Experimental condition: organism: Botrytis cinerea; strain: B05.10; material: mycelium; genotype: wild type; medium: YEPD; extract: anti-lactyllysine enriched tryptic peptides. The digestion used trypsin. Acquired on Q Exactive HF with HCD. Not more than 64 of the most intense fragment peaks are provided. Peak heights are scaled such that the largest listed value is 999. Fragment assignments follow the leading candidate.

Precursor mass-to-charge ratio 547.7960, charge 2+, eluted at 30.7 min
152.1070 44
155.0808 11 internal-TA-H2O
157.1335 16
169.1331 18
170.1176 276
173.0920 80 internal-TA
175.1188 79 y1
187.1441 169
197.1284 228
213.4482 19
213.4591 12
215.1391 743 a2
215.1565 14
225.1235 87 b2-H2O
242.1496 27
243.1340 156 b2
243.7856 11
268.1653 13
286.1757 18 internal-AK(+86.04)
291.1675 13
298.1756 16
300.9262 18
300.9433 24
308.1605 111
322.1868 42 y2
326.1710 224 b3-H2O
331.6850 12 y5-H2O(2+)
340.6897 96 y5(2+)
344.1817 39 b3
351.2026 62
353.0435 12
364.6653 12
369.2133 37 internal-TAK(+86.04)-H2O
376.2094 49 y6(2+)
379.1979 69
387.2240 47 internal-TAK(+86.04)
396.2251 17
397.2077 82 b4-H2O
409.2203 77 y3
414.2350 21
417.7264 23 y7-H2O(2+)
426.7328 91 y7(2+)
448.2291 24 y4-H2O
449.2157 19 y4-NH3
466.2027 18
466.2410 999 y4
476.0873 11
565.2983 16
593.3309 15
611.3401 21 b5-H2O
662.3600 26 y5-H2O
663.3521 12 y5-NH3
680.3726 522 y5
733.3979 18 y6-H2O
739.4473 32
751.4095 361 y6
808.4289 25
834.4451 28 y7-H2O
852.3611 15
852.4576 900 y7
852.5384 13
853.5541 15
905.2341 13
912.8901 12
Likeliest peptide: EITAK(+86.04)GSFR (confidence 90%)
Explained intensity: 78% | Bond coverage: 7 of 8 | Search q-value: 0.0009 | Stretches of unproven order: E1-I2